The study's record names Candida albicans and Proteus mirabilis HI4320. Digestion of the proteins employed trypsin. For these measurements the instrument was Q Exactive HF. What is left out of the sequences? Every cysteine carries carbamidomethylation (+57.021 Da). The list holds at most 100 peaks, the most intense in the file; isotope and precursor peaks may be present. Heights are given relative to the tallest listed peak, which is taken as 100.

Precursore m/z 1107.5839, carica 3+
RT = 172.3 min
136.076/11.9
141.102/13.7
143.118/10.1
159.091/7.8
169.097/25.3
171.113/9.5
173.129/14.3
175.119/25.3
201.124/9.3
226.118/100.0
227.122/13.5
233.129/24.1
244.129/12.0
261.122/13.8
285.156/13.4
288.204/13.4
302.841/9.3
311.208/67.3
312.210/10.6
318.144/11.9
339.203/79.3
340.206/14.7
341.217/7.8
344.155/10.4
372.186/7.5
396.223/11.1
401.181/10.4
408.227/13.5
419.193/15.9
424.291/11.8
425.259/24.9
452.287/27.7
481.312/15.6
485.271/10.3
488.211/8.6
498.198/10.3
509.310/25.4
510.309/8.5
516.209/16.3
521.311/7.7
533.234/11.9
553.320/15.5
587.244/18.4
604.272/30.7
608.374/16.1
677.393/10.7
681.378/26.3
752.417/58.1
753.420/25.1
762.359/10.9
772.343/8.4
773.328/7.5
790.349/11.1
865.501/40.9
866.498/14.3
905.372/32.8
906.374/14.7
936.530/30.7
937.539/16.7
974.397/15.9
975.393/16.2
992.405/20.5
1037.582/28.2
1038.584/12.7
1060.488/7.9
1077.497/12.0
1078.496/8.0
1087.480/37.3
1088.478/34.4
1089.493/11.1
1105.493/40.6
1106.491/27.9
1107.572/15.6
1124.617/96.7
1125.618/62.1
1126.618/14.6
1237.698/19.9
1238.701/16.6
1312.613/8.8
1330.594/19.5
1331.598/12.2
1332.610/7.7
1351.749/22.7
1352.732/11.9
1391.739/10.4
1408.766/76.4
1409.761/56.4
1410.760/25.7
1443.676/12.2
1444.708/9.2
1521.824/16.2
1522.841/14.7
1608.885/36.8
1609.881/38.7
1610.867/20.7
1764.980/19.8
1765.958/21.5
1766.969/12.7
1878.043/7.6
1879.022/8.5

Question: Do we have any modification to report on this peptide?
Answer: No reportable modification.

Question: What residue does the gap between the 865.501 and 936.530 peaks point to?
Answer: The residue matching the gap of 71.029 is alanine (A), residue mass 71.037.

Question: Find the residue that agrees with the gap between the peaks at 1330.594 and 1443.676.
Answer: Observed difference: 113.082. Matching residue: leucine or isoleucine (L/I). Residue mass: 113.084.

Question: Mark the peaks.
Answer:
226.118: internal PAG
1124.617: y10
339.203: internal IPAG
1408.766: y13
1125.618: y10 isotope
752.417: y6
1409.761: y13 isotope
865.501: y7
1105.493: b10
1609.881: y15 isotope
1087.480: b10-H2O
1608.885: y15
1088.478: b10-H2O isotope
905.372: b8
604.272: b6
936.530: y8
1037.582: y9
1106.491: b10 isotope
452.287: internal PAGII
681.378: y5
1410.760: y13 2nd isotope
509.310: internal PAGIIG
169.097: internal PA
175.119: y1
753.420: y6 isotope
425.259: y3
233.129: a2
1351.749: y12
992.405: b9
1237.698: y11
1764.980: y17
1330.594: b13
587.244: b6-NH3
937.539: y8 isotope
1238.701: y11 isotope
516.209: b5-NH3
1521.824: y14
975.393: b9-NH3
974.397: b9-H2O
419.193: b4
553.320: y4
906.374: b8 isotope
340.206: internal IPAG isotope
1126.618: y10 2nd isotope
866.498: y7 isotope
173.129: internal SI-CO
261.122: b2
141.102: internal PA-CO
408.227: y3-NH3
227.122: internal PAG isotope
285.156: internal IGN
288.204: y2
1038.584: y9 isotope
1331.598: b13 isotope
1443.676: b14
1077.497: a10
244.129: internal GVS
533.234: b5
136.076: imm Y
318.144: b3
790.349: b7
762.359: a7
1391.739: y13-NH3
344.155: internal GTNA
401.181: b4-H2O
143.118: internal GI-CO
171.113: internal GI
201.124: internal SI
1312.613: b13-H2O
510.309: internal PAGIIG isotope
772.343: b7-H2O
1078.496: a10 isotope
159.091: imm W
341.217: internal GIIG
1332.610: b13 2nd isotope
1878.043: y18
773.328: b7-NH3
372.186: internal SIGN

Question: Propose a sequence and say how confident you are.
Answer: PYGTNAWDSIPAGIIGVSIGNISTAIAQQHLR
How sure: very high, 99%
Runners-up: nothing close